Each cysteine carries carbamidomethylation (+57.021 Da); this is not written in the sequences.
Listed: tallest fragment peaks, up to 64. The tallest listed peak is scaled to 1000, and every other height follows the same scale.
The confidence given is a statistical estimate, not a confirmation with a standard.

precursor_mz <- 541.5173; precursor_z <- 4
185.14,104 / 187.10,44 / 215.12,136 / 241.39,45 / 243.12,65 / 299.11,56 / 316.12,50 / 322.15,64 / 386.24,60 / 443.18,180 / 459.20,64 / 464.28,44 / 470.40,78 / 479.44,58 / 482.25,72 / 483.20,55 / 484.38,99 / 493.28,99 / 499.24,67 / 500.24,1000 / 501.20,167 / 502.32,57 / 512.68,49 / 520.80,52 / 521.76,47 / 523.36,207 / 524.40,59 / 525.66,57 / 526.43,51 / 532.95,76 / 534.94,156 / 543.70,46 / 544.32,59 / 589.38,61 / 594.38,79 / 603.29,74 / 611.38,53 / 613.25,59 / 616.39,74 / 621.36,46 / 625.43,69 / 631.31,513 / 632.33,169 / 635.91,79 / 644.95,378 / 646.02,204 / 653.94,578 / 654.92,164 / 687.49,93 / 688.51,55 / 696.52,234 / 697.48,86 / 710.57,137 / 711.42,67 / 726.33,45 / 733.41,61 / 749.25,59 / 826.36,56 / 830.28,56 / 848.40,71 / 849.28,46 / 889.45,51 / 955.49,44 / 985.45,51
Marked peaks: 185.14 (y1), 215.12 (a2), 243.12 (b2), 299.11 (y2), 386.24 (y3), 443.18 (y4), 482.25 (y5-H2O), 484.38 (b8-H2O++), 493.28 (b8++), 500.24 (y5), 501.20 (y5 isotope), 534.94 (b9-H2O++), 613.25 (y6-H2O), 625.43 (b10++), 631.31 (y6), 632.33 (y6 isotope), 644.95 (b11-H2O++), 653.94 (b11++), 710.57 (b12++), 726.33 (y7-H2O), 749.25 (b6), 848.40 (b7), 849.28 (b7 isotope), 889.45 (b16++), 985.45 (b8)
Peptide: ELMTHHVHTYGLIMGGSNR(+10.01)
Confidence: 99%
Modifications: a heavy SILAC label on R19
Formula: C86[13C]6H145N25[15N]4O27S2
Calculated monoisotopic mass: 2162.0389 Da
Error: +0.6 ppm
Bond coverage: 13 of 18
Protein: ATP-dependent RNA helicase DDX18 (DDX18, Q9NVP1)
Protein positions: 273-291

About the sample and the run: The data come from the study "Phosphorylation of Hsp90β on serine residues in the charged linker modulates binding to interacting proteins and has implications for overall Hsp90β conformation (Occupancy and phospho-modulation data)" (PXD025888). Taxon: Homo sapiens. Tandem mass spectra were obtained on Orbitrap Fusion. The fragment scans are low resolution (about ±0.5 m/z).